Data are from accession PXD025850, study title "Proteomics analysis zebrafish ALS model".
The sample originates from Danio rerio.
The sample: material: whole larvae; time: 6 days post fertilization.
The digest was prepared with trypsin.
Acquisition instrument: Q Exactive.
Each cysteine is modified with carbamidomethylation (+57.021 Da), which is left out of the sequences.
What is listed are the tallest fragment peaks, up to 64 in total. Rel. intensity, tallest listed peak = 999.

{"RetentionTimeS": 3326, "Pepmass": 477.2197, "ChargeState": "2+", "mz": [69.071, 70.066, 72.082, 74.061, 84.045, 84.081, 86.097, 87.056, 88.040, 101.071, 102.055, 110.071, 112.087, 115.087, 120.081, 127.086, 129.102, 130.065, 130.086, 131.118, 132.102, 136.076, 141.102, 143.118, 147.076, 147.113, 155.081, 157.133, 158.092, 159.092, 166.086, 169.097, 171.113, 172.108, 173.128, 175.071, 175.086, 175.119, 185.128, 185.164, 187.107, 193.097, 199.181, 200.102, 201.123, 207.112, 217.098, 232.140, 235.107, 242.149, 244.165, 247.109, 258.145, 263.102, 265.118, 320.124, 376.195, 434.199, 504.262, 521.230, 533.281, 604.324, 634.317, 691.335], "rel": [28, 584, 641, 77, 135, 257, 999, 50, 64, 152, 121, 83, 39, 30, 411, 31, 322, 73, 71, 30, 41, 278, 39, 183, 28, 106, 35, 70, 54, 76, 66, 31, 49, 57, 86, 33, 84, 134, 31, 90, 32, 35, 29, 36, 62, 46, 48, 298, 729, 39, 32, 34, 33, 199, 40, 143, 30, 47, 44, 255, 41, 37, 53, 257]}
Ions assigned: 175.12 -> y1 +R | 434.20 -> y4 +GSD | 521.23 -> y5 +S | 691.34 -> y7 +LG | 263.10 -> b2 +FD | 158.09 -> y1-NH3 | 235.11 -> a2 | 258.15 -> LGS internal | 86.10 -> immonium L/I | 88.04 -> immonium D | 112.09 -> immonium R-NH3 | 120.08 -> immonium F
Peptide call: FDLGSGSDR (0.90); or FDGLSGSDR (0.05)
Mods: none | Formula: C39H60N12O16 | Precursor mass error: -0.2 ppm | Explained intensity: 38% | Bond coverage: 4 of 8 | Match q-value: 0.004 | Taxon: Danio rerio | Precursor neutral mass: 952.425 Da | Stretches of unproven order: F1-D2, L3-G4, G6-D8